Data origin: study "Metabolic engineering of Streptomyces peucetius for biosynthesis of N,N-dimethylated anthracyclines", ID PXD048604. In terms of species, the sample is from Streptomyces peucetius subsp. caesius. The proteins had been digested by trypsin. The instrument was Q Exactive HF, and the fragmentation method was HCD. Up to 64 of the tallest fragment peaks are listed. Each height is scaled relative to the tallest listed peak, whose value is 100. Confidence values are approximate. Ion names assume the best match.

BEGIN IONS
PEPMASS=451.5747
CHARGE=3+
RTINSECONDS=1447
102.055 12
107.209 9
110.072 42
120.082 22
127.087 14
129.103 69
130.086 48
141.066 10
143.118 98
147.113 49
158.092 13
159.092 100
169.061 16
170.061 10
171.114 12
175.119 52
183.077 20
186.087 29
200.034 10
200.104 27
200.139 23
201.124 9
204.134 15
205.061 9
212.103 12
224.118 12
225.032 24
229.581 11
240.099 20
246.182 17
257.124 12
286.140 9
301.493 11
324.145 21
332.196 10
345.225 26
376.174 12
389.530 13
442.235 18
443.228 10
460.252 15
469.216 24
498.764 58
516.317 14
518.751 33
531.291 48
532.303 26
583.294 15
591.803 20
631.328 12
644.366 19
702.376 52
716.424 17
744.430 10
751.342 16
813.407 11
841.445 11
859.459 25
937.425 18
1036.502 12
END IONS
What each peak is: 110.072 [immonium H], 129.103 [y1-H2O], 130.086 [y1-NH3], 143.118 [a2], 147.113 [y1], 159.092 [immonium W], 171.114 [b2], 246.182 [y2], 286.140 [int DVA], 324.145 [int WH], 469.216 [b8++], 498.764 [y9++], 518.751 [b9++], 583.294 [y10-NH3++], 591.803 [y10++], 744.430 [y7], 841.445 [y8-H2O], 859.459 [y8], 937.425 [b8], 1036.502 [b9]
Peptide candidates:
1) AVWHDGRDVAVK 0.99
Modified residues: none; Monoisotopic mass: 1351.6997 Da; Precursor mass error: +1.9 ppm; Share of listed intensity explained: 49%; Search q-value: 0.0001; Source protein: AarF/ABC1/UbiB kinase family protein (OGH68_24275, A0ABY6IEI9); Position in protein: 141-152; Observed mass: 1351.702 Da; Residues the ladder does not order: A1-V2, G6-D8